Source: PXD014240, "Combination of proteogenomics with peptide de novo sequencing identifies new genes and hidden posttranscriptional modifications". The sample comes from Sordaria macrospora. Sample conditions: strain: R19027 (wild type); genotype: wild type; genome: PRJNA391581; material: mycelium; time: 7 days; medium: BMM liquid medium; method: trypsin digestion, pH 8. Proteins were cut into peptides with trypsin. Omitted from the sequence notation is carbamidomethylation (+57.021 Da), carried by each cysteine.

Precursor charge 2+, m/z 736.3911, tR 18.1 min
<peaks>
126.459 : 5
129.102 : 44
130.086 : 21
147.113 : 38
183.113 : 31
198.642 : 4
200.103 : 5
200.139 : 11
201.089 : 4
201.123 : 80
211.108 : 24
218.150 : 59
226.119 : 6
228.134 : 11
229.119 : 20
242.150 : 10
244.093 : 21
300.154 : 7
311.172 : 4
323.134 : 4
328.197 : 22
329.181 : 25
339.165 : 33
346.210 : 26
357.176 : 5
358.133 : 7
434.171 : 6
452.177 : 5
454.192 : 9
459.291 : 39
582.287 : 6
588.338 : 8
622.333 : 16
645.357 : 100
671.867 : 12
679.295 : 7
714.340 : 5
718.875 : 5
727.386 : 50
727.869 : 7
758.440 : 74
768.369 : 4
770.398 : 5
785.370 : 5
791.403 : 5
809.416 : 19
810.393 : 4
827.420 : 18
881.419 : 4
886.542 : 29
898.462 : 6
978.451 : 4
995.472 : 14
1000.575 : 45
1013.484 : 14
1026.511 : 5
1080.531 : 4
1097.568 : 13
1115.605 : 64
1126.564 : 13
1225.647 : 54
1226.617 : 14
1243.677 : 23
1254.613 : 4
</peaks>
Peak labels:
129.10,y1-18
130.09,y1-17
147.11,y1
200.10,QA internal
200.14,y2-18
201.12,a2
211.11,b2-18
218.15,y2
228.13,VQ internal
229.12,b2
242.15,IQ internal
244.09,QD internal
300.15,LGE internal
328.20,y3-18
329.18,a3
339.17,b3-18
346.21,y3
357.18,b3
358.13,QDN internal
454.19,b4-18
459.29,y4
588.34,y5
622.33,y11^2
645.36,y6
671.87,y12^2
714.34,b6
727.39,p-18^2
727.87,p-17^2
758.44,y7
809.42,b7-18
810.39,b7-17
827.42,b7
886.54,y8
995.47,b9-18
1000.58,y9
1013.48,b9
1115.61,y10
1126.56,b10
1225.65,y11-18
1226.62,y11-17
1243.68,y11
1254.61,b11
Likeliest peptide: EVQDNKLGEIQAK (0.99)
Intensity explained: 89%
Protein match: ABC transporter domain-containing protein (SMACR_00638, A0A8S8ZE05)